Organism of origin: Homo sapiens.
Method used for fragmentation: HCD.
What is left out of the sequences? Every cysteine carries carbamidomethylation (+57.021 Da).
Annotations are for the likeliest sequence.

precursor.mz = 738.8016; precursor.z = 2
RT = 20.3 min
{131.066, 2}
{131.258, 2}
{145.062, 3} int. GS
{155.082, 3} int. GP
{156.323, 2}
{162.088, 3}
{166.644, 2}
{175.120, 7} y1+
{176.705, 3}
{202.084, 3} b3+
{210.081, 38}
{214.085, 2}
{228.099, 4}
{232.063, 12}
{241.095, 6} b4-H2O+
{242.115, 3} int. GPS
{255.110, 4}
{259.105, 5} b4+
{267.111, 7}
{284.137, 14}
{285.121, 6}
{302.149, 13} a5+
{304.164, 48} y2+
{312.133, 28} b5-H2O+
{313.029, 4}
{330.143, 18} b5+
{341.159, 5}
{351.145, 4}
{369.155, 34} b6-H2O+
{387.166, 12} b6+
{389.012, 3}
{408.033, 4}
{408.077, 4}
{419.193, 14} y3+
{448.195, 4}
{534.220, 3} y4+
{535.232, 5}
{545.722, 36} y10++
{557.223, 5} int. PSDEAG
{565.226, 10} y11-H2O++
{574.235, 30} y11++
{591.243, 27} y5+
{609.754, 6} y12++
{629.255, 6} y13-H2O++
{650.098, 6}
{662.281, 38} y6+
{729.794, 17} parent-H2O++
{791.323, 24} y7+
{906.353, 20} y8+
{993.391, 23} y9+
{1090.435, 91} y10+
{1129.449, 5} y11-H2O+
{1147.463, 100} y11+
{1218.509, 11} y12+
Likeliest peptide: GGSGAGPSDEAGDDER
Conf.: near certain
Competing matches: n/a
Modifications: none
Elemental formula: C55H85N19O29
Error: +8.5 ppm
Backbone bonds with an ion: 13 of 15
Source protein: Voltage-gated potassium channel KCNC4 (KCNC4, Q03721)
Protein positions: 167-182
Neutral mass: 1475.589 Da